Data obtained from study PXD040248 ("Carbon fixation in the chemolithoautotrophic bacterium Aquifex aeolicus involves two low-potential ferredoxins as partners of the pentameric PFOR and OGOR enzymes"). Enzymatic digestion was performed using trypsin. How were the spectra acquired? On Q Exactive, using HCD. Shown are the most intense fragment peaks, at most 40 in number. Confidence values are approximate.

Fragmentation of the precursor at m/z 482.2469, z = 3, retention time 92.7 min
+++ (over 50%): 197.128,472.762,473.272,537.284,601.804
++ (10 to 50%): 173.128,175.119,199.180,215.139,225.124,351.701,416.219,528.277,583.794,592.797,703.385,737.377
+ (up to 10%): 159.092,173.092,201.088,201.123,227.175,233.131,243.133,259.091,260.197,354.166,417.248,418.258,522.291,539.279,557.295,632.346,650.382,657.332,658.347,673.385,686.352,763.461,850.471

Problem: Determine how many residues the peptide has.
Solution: It has 11 residues.

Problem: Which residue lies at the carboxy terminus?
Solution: R, that is, arginine.

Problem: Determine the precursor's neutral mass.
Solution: In daltons, 1443.719, from (m/z − 1.00728) × 3.

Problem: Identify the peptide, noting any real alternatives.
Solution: EIEELERELER [confident, 99%]

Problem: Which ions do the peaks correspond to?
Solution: 175.119 -> y1, 417.248 -> y3, 351.701 -> y5^2+, 416.219 -> y6^2+, 472.762 -> y7^2+, 537.284 -> y8^2+, 601.804 -> y9^2+, 658.347 -> y10^2+, 243.133 -> b2, 528.277 -> y4-H2O, 592.797 -> y9-H2O^2+, 225.124 -> b2-H2O, 354.166 -> b3-H2O, 215.139 -> a2, 259.091 -> int EE

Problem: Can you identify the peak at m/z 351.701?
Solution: Identity of m/z 351.701: y5^2+ - the last 5 residues (RELER), charge 2+.